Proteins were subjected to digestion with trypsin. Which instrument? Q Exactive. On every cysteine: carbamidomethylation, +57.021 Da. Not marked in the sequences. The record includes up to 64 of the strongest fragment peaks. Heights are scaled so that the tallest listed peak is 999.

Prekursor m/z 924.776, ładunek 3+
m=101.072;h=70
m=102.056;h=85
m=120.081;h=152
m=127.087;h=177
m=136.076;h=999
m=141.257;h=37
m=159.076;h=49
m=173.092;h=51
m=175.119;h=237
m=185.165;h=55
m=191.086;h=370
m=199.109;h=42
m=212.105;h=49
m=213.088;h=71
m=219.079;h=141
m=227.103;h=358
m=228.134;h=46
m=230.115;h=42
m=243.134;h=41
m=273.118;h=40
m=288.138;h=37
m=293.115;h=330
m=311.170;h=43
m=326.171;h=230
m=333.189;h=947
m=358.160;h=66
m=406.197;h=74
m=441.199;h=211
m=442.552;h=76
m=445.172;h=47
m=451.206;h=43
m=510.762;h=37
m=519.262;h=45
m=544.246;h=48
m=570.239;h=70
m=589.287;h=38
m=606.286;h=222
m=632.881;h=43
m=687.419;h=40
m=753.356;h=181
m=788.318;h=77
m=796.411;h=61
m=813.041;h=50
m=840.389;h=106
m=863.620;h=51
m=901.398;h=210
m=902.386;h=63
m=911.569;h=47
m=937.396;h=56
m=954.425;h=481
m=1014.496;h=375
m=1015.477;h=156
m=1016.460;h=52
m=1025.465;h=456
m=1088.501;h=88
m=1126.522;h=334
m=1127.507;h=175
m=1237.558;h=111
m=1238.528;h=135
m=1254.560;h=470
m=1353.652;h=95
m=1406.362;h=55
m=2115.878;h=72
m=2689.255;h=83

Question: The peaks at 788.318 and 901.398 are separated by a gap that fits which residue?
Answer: The residue mass of leucine or isoleucine (L/I) is 113.084, which matches the gap of 113.080.

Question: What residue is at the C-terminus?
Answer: Arginine, written R.

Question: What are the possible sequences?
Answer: M[Oxidation]APEVDELLYELVQTANSFSADGTR
Reliability: 99%
Other candidates: -

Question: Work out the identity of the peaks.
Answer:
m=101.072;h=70 imm. Q
m=102.056;h=85 imm. E
m=120.081;h=152 imm. F
m=127.087;h=177 none
m=136.076;h=999 imm. Y
m=141.257;h=37 none
m=159.076;h=49 internal SA
m=173.092;h=51 internal TA
m=175.119;h=237 y1
m=185.165;h=55 none
m=191.086;h=370 a2
m=199.109;h=42 internal PE-CO
m=212.105;h=49 internal QT-H2O
m=213.088;h=71 none
m=219.079;h=141 b2
m=227.103;h=358 internal PE
m=228.134;h=46 internal VQ
m=230.115;h=42 internal QT
m=243.134;h=41 internal EL
m=273.118;h=40 internal ANS
m=288.138;h=37 a3
m=293.115;h=330 internal YE
m=311.170;h=43 none
m=326.171;h=230 internal PEV
m=333.189;h=947 y3
m=358.160;h=66 internal DEL
m=406.197;h=74 internal LYE
m=441.199;h=211 internal PEVD
m=442.552;h=76 none
m=445.172;h=47 b4
m=451.206;h=43 none
m=510.762;h=37 none
m=519.262;h=45 y5
m=544.246;h=48 b5
m=570.239;h=70 internal PEVDE
m=589.287;h=38 none
m=606.286;h=222 y6
m=632.881;h=43 none
m=687.419;h=40 none
m=753.356;h=181 y7
m=788.318;h=77 b7
m=796.411;h=61 none
m=813.041;h=50 none
m=840.389;h=106 y8
m=863.620;h=51 none
m=901.398;h=210 b8
m=902.386;h=63 none
m=911.569;h=47 none
m=937.396;h=56 y9-NH3
m=954.425;h=481 y9
m=1014.496;h=375 b9
m=1015.477;h=156 none
m=1016.460;h=52 none
m=1025.465;h=456 y10
m=1088.501;h=88 none
m=1126.522;h=334 y11
m=1127.507;h=175 none
m=1237.558;h=111 y12-NH3
m=1238.528;h=135 none
m=1254.560;h=470 y12
m=1353.652;h=95 y13
m=1406.362;h=55 none
m=2115.878;h=72 none
m=2689.255;h=83 none

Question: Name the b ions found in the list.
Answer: b2, b4, b5, b7, b8 and b9.